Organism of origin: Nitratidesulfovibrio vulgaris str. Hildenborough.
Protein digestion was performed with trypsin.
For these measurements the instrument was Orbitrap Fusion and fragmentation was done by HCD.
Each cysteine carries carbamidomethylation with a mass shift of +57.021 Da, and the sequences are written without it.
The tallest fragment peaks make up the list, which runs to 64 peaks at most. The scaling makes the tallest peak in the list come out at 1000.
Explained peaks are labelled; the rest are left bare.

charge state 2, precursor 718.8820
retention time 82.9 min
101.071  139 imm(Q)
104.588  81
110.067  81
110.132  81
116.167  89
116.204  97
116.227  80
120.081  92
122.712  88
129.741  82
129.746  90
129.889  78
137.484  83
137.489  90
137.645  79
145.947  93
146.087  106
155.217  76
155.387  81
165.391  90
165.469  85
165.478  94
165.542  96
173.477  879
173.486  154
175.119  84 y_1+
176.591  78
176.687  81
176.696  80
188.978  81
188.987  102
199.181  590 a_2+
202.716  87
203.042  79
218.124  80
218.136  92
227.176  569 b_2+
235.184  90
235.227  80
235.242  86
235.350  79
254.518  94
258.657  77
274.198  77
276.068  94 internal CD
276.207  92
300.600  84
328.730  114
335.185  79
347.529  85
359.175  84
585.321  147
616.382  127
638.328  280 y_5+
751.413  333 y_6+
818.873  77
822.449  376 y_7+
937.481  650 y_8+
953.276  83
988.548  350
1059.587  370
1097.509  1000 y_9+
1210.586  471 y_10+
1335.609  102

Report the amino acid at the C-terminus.
Arginine, symbol R.

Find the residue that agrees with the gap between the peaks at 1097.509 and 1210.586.
The interval measures 113.077 and matches leucine or isoleucine (L/I), residue mass 113.084.

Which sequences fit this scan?
LLLCDALTYAQR, probability 0.99